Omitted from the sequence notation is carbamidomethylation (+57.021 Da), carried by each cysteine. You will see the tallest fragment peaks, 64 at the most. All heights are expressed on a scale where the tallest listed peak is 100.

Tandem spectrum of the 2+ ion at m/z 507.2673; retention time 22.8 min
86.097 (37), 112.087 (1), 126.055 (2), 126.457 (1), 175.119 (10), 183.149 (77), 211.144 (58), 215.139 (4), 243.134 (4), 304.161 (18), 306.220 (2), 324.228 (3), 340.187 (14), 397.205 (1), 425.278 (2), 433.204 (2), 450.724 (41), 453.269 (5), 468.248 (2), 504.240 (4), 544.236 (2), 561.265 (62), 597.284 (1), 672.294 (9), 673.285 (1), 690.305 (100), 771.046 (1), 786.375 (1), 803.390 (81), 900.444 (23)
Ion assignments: y1 = 175.119, y2 = 304.161, y3 = 433.204, y4 = 504.240, y5 = 561.265, y6 = 690.305, y7 = 803.390, y8 = 900.444, y8++ = 450.724, b2 = 211.144, b3 = 324.228, b4 = 453.269, y5-NH3 = 544.236, y6-H2O = 672.294, y6-NH3 = 673.285, b3-H2O = 306.220, a2 = 183.149, a4 = 425.278, int LE-CO = 215.139, int LE = 243.134, int PLE = 340.187, int PLEG = 397.205, int PLEGA = 468.248, int PLEGAE = 597.284, Imm-L/I = 86.097, Imm-R-NH3 = 112.087
Rank 1: LPLEGAEER
Estimated confidence: very high, 99%
Formula: C43H72N12O16
Theoretical neutral mass: 1012.5189 Da
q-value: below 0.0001
Source protein: chitinase (SMACR_06074, A0A8S8ZG41)
Location: 425-433
Taxon: Sordaria macrospora
Precursor neutral mass: 1012.520 Da

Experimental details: The sample derives from Sordaria macrospora. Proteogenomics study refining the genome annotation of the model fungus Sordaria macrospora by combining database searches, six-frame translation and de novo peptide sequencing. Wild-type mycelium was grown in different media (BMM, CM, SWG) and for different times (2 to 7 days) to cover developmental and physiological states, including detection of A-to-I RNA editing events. The sample: strain: R19027 (wild type); genotype: wild type; genome: PRJNA391581; material: mycelium; time: 7 days; medium: BMM liquid medium; method: trypsin digestion, pH 8. The proteins underwent trypsin digestion.